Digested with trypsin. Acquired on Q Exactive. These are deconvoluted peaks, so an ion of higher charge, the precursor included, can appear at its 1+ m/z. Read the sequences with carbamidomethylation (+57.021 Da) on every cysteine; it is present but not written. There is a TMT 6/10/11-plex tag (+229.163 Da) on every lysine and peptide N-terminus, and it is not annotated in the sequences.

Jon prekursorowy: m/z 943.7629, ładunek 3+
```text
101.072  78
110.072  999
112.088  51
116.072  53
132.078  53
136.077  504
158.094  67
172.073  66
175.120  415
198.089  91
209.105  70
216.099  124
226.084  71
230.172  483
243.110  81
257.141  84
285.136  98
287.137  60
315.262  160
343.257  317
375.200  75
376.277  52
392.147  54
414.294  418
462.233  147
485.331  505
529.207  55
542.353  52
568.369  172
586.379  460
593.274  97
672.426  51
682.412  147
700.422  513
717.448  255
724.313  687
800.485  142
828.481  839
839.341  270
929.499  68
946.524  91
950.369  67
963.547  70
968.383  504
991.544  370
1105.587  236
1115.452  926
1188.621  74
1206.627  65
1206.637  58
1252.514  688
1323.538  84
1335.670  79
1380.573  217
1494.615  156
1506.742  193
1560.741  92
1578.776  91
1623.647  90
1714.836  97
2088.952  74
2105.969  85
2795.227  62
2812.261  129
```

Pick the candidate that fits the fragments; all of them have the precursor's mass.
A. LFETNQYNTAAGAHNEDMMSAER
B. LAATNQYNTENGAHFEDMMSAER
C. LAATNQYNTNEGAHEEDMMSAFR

It is B, LAATNQYNTENGAHFEDMMSAER. Matches among the b and y ions: 9 for A, 26 for B and 17 for C.

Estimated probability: 99%
Interpreted peaks:
101.072  imm. Q
110.072  imm. H
112.088  imm. R-NH3
136.077  imm. Y
158.094  y1-NH3
172.073  internal NG
175.120  y1
198.089  internal TN-H2O
209.105  internal AH
216.099  internal TN
230.172  whole tag
243.110  internal NQ
257.141  internal HF-CO
285.136  internal HF
287.137  y2-NH3
315.262  a1
343.257  b1
375.200  y3
392.147  internal FED
414.294  b2
462.233  y4
485.331  b3
529.207  internal HFED
568.369  b4-H2O
586.379  b4
593.274  y5
672.426  a5
682.412  b5-H2O
700.422  b5
724.313  y6
800.485  a6
828.481  b6
839.341  y7
950.369  y8-H2O
963.547  a7
968.383  y8
991.544  b7
1105.587  b8
1115.452  y9
1188.621  b9-H2O
1206.627  b9
1252.514  y10
1323.538  y11
1335.670  b10
1380.573  y12
1494.615  y13
1506.742  b12
1560.741  b13-NH3
1623.647  y14
1714.836  b14
2088.952  b17-NH3
2105.969  b17